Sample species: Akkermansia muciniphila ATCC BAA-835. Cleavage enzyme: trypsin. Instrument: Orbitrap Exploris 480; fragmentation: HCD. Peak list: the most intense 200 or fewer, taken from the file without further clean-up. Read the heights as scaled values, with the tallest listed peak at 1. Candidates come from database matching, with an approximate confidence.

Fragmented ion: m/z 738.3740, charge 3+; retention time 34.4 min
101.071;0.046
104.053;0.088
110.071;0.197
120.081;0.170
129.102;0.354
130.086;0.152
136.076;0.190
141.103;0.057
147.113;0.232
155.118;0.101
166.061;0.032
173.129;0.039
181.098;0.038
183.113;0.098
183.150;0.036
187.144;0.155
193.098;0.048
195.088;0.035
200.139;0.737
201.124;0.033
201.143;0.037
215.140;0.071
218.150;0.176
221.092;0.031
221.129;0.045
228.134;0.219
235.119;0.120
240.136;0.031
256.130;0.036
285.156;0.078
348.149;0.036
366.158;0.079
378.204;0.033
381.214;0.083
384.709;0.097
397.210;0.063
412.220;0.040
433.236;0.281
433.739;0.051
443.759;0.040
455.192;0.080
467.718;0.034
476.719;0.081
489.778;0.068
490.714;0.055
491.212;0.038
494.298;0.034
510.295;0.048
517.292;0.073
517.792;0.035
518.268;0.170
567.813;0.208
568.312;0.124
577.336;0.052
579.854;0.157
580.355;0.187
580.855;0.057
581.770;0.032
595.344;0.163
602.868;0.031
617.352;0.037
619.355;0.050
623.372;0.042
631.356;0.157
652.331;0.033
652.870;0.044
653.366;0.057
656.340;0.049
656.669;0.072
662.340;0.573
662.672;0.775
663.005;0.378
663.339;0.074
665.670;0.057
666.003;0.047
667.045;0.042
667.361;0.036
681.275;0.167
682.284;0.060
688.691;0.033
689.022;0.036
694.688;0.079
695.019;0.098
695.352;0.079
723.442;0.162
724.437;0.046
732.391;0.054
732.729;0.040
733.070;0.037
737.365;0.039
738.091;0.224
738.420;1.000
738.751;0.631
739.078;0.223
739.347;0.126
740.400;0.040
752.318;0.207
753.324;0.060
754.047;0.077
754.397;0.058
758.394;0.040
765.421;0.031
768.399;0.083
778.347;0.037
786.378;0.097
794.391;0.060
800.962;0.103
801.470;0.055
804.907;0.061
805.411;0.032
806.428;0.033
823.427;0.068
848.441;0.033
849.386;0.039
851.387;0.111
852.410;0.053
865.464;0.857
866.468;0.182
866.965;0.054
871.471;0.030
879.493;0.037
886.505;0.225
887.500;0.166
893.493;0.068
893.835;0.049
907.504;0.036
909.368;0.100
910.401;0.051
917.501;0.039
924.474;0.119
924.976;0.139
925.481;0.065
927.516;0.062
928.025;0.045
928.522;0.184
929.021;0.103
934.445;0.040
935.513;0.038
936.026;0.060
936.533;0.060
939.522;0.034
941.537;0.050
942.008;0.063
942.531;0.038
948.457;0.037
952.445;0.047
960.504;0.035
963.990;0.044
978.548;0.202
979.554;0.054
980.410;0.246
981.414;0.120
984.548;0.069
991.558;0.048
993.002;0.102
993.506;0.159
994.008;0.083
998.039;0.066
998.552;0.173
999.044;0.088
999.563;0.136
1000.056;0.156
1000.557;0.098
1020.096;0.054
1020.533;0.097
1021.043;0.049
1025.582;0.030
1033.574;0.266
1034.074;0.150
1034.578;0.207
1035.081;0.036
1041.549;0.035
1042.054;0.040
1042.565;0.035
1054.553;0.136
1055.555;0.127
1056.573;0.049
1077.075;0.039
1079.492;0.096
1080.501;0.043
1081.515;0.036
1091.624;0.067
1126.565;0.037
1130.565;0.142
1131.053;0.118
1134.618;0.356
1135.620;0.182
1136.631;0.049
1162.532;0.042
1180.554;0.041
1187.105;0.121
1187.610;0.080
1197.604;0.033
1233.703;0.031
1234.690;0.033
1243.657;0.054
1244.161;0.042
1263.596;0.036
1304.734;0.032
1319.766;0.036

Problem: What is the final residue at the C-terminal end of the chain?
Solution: Lysine (K).

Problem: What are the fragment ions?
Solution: 147.113 = y1 +K; 218.150 = y2 +A; 381.214 = y3 +Y; 494.298 = y4 +L; 595.344 = y5 +T; 723.442 = y6 +K; 886.505 = y7 +Y; 443.759 = y7^2; 1033.574 = y8 +F; 517.292 = y8^2; 1134.618 = y9 +T; 567.813 = y9^2; 1233.703 = y10 +V; 617.352 = y10^2; 1304.734 = y11 +A; 652.870 = y11^2; 924.474 = y16^2; 993.002 = y17^2 +H; 662.340 = y17^3; 694.688 = y18^3 +P; 366.158 = b3 +MPH; 681.275 = b6 +GEE; 909.368 = b8 +LD; 455.192 = b8^2; 980.410 = b9 +A; 490.714 = b9^2; 1079.492 = b10 +V; 129.102 = y1-H2O; 130.086 = y1-NH3; 200.139 = y2-H2O; 201.124 = y2-NH3; 577.336 = y5-H2O; 348.149 = b3-H2O; 1162.532 = b11-H2O; 581.770 = b11-H2O^2; 851.387 = b15-H2O^2; 378.204 = internal TLY; 104.053 = imm(M); 110.071 = imm(H); 120.081 = imm(F); 136.076 = imm(Y); 201.143 = y2-H2O M+1; 491.212 = b9^2 M+1; 517.792 = y8^2 M+1; 568.312 = y9^2 M+1; 653.366 = y11^2 M+1; 662.672 = y17^3 M+1; 663.005 = y17^3 M+2; 663.339 = y17^3 M+3; 682.284 = b6 M+1; 695.019 = y18^3 M+1; 695.352 = y18^3 M+2; 924.976 = y16^2 M+1; 925.481 = y16^2 M+2; 981.414 = b9 M+1; 993.506 = y17^2 M+1; 994.008 = y17^2 M+2; 1034.578 = y8 M+1; 1080.501 = b10 M+1; 1135.620 = y9 M+1; 1136.631 = y9 M+2

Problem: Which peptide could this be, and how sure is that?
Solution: MPHGEELDAVTFYKTLYAK
Estimated confidence: 99%
Probable co-eluting peptide: NIGYLTDVHPKDAPGEKPSAPIADLILPHLGANTR (5+, m/z 739.00): 228.134 = b2; 285.156 = b3; 518.268 = y5; 631.356 = y6; 865.464 = y8; 978.548 = y9